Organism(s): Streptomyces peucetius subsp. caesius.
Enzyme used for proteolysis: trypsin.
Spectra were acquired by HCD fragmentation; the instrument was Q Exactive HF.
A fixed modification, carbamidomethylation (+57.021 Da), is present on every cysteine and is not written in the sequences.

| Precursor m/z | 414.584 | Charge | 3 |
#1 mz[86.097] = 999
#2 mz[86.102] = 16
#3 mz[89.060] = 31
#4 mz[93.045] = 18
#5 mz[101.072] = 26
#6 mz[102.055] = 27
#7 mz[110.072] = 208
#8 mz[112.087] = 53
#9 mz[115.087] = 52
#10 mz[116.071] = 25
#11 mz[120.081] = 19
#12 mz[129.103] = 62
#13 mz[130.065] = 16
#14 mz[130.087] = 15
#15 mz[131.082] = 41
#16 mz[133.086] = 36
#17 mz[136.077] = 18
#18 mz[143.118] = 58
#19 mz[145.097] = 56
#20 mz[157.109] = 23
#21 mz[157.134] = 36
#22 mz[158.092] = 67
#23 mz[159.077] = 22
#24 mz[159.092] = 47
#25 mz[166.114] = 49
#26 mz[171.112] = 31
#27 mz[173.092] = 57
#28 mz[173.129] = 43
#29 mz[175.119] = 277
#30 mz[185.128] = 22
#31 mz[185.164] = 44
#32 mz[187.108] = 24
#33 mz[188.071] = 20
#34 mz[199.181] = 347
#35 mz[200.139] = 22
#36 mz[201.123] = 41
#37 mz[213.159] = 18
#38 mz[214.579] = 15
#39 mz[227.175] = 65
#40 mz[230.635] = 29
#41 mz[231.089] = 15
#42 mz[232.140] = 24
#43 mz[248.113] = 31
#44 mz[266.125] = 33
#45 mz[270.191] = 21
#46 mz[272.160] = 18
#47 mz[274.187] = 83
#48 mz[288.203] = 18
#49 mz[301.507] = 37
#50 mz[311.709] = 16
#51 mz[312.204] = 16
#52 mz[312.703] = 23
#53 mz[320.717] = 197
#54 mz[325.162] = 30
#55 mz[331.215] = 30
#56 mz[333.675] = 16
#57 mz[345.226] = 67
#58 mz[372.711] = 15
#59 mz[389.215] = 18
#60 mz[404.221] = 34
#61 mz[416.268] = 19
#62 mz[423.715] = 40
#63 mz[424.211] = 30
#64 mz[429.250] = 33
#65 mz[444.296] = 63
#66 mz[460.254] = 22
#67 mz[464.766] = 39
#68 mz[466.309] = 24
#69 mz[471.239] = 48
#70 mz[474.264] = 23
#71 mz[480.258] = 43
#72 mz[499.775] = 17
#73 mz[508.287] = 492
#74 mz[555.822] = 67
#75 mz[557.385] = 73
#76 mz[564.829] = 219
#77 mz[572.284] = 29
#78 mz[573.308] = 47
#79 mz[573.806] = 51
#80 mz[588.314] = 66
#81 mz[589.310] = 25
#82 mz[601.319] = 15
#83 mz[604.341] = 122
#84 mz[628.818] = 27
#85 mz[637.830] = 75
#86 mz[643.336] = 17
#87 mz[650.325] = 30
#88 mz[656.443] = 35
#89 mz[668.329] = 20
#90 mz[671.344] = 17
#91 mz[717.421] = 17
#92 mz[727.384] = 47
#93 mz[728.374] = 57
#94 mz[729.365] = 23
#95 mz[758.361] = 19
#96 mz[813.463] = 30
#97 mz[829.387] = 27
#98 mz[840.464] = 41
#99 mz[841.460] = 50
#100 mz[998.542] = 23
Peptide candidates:
#1 LLSALRNEGLR (prob. 99%)
Modifications: none
Chemical formula: C53H96N18O16
Calculated mass: 1240.7252 Da
Matched intensity: 56%
Observed mass: 1240.730 Da
Order taken from the database: none
Assigned peaks:
* 86.097 = immonium L/I
* 102.055 = immonium E
* 112.087 = immonium R-NH3
* 131.082 = SA-CO internal
* 143.118 = GL-CO internal
* 157.109 = y1-H2O
* 157.134 = AL-CO internal
* 158.092 = y1-NH3
* 159.077 = SA internal
* 171.112 = GL internal
* 173.129 = LS-CO internal
* 175.119 = y1
* 185.128 = AL internal
* 199.181 = a2
* 201.123 = LS internal
* 227.175 = b2
* 270.191 = y2-H2O
* 272.160 = LSA internal
* 288.203 = y2
* 345.226 = y3
* 372.711 = y6(2+)
* 429.250 = y7(2+)
* 464.766 = y8(2+)
* 474.264 = y4
* 499.775 = y9-NH3(2+)
* 508.287 = y9(2+)
* 555.822 = y10-H2O(2+)
* 564.829 = y10(2+)
* 588.314 = y5
* 727.384 = y6-NH3
* 840.464 = y7-NH3
* 998.542 = y9-NH3